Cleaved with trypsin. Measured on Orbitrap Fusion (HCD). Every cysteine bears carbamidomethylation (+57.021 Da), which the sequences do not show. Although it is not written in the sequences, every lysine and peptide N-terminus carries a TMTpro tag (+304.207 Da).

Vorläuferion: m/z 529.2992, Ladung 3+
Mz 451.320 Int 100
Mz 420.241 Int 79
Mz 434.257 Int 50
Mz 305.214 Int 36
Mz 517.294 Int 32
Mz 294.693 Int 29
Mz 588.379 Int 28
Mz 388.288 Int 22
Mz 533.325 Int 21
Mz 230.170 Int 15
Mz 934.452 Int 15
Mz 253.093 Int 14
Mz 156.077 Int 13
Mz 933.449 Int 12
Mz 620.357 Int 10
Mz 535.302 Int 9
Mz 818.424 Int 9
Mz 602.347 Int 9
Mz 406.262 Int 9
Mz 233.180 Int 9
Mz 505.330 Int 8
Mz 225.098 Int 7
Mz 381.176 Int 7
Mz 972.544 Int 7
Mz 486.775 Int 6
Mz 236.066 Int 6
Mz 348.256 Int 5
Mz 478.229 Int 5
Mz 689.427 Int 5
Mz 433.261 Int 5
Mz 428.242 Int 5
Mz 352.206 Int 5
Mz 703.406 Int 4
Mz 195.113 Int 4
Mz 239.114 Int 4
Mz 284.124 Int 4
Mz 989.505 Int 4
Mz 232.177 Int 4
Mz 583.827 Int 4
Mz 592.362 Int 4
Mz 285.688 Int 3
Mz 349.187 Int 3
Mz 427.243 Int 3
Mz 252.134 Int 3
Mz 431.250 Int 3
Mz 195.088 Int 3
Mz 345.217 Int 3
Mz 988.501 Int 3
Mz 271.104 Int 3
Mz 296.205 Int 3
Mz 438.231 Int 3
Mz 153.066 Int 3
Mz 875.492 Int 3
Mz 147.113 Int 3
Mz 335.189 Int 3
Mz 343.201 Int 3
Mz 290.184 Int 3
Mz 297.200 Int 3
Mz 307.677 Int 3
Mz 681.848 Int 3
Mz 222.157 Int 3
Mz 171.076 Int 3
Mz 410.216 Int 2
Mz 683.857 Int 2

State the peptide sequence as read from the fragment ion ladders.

A neutral mass of 1584.876 Da follows from the precursor at m/z 529.2992 with charge 3+.

y ions: C-terminus first, starting mass water plus a proton (19.018):
y1 451.320: +432.302 = K(+304.21)
y2 588.379: +137.059 = H
y3 689.427: +101.048 = T
y? 875.492: +186.065 = a gap that fits W, or A + D, or E + G (order open)
y? 972.544: +97.052 = P
Spacing between the final y ion and MH+: 613.34 = a gap, not read here

We read the b series from the N-terminus, starting from a proton (1.007):
b1 420.241: +419.234 = D with the terminal +304.21
b2 517.294: +97.053 = P

Between the cleavages of b 517.294 and y 972.544, by the precursor mass: 97.05 = P

That gives DPPP[gap 186.065]THK; these steps do not settle the rest.

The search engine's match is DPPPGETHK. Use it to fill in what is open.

186.065 Da is GE, whose residues add up to 186.064.
Peptide mass: 1584.876 Da (calculated).

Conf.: 99%
Assigned peaks:
451.320  y(1)
588.379  y(2)
294.693  y(2)^2
689.427  y(3)
345.217  y(3)^2
875.492  y(5)
972.544  y(6)
486.775  y(6)^2
535.302  y(7)^2
583.827  y(8)^2
420.241  b(1)
517.294  b(2)
195.113  PP internal
239.114  TH internal
252.134  PPG internal
284.124  PGE internal
349.187  PPPG internal
381.176  PPGE internal
478.229  PPPGE internal
305.214  cleaved tag